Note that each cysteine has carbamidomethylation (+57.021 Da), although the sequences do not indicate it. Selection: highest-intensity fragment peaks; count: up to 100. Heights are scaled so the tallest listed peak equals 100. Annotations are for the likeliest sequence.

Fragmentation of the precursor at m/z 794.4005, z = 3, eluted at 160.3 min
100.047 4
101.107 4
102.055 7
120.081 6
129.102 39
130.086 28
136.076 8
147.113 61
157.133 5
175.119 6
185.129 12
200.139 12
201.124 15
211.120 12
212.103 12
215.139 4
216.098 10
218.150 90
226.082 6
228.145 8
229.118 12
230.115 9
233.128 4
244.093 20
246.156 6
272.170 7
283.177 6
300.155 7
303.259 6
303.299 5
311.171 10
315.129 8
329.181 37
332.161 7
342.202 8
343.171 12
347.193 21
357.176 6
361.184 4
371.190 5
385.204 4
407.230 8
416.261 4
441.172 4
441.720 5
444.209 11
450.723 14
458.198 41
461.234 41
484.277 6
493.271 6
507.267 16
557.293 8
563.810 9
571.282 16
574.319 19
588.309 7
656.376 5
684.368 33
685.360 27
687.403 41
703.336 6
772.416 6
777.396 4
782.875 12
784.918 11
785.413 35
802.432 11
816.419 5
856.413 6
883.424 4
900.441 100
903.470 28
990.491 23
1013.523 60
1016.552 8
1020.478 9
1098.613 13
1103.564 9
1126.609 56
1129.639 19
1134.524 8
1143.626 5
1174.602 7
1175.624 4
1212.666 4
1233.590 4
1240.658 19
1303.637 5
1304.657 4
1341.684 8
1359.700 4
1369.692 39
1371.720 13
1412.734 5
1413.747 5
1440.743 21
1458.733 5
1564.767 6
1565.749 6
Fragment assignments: y_1+ = 147.113; y_3+ = 407.230; y_8+ = 1020.478; y_9+ = 1134.524; y_10+ = 1233.590; y_13++ = 782.875; y_14++ = 856.413; b_3+ = 230.115; b_4+ = 329.181; b_6+ = 557.293; y_1-H2O+ = 129.102; y_1-NH3+ = 130.086; b_3-H2O+ = 212.103; b_4-H2O+ = 311.171; b_14-H2O+ = 1440.743; imm. K = 101.107; imm. E = 102.055; imm. F = 120.081; imm. Y = 136.076
Peptide call: GATVVELFPYAVNPDHYTPYK
Assignment confidence: 0.99
Formula: C113H161N25O32 | Intensity explained: 20% | Organism: Homo sapiens
Further peaks fit a co-eluting peptide: LAVEALSSLDGDLAGR (2+, m/z 793.92): y_1+ = 175.119; b_2+ = 185.129; y_4+ = 416.261; b_5+ = 484.277; y_6+ = 588.309; y_7+ = 703.336; y_8+ = 816.419; y_10+ = 990.491; y_11+ = 1103.564; y_12+ = 1174.602; b_15+ = 1412.734

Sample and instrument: Origin (species): Homo sapiens. Sample details: material: brain tissue; clinical group: idiopathic Parkinson's disease. Proteolysis: trypsin. Tandem mass spectra were obtained on Q Exactive HF by means of HCD fragmentation.